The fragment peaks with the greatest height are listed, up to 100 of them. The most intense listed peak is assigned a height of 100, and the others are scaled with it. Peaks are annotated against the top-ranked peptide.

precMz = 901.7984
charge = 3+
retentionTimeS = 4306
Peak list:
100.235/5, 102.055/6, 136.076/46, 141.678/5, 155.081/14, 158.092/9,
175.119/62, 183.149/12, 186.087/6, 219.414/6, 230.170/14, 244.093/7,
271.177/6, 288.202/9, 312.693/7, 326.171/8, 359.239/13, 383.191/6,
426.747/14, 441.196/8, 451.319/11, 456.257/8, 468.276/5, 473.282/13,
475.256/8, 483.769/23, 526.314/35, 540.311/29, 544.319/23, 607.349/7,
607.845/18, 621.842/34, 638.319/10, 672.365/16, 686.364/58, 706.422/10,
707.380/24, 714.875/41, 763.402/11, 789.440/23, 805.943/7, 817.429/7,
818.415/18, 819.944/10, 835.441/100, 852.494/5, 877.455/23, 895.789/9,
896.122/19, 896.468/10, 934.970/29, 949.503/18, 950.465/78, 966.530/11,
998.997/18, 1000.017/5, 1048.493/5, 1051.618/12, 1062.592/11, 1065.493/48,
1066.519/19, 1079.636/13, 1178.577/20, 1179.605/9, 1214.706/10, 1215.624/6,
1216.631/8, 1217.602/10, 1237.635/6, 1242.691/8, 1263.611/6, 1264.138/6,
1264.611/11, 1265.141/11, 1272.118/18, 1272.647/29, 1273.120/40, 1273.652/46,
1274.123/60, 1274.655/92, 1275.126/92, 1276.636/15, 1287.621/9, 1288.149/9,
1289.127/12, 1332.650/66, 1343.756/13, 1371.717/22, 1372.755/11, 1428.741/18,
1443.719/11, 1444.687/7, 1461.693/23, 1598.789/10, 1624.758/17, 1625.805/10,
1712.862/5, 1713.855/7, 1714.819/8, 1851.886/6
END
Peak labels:
102.055	immonium E
136.076	immonium Y
155.081	int GP
158.092	y1-17
175.119	y1
186.087	int AN
244.093	int EN
271.177	y2-17
288.202	y2
312.693	b2^2+
326.171	int PLD
359.239	y3
383.191	int GPLD
426.747	b4^2+
441.196	int PLDD
456.257	y4-17
468.276	b1
473.282	y4
475.256	b5-17^2+
483.769	b5^2+
540.311	b6^2+
544.319	y5
607.349	b2-17
621.842	b7^2+
638.319	y11^2+
686.364	b8^2+
706.422	b3-17
707.380	y6
714.875	b9^2+
763.402	b10^2+
818.415	y7-17
819.944	b11^2+
835.441	y7
852.494	b4
877.455	b12^2+
895.789	prec-18^3+
896.122	prec-17^3+
934.970	b13^2+
949.503	b5-17
950.465	y8
966.530	b5
998.997	b14^2+
1062.592	b6-17
1065.493	y9
1178.577	y10
1265.141	b19^2+
1332.650	y12
1371.717	b8
1428.741	b9
1461.693	y13
1624.758	y14
1851.886	y16
Suggested sequence: (tmtpro)-YRVENLYEGPLDDQYANAIR (prob. 0.99)
PTMs: a TMTpro tag on the N-terminus | Calculated mass: 2702.3625 Da | Precursor error: +4.0 ppm | Explained intensity: 58% | Bonds covered: 18 of 19 | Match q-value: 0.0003 | Protein: Elongation factor 2 (LOS1, Q9ASR1) | Residues: 349-368 | Taxon: Arabidopsis thaliana | Order not shown by the fragments: V3-E4

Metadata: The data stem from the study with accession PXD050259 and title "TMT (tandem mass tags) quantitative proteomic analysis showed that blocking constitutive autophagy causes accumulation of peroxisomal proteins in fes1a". The specimen is from Arabidopsis thaliana. Sample conditions: material: seedlings; medium: MS solid medium. The digest was prepared with trypsin. Measured on Q Exactive HF (HCD).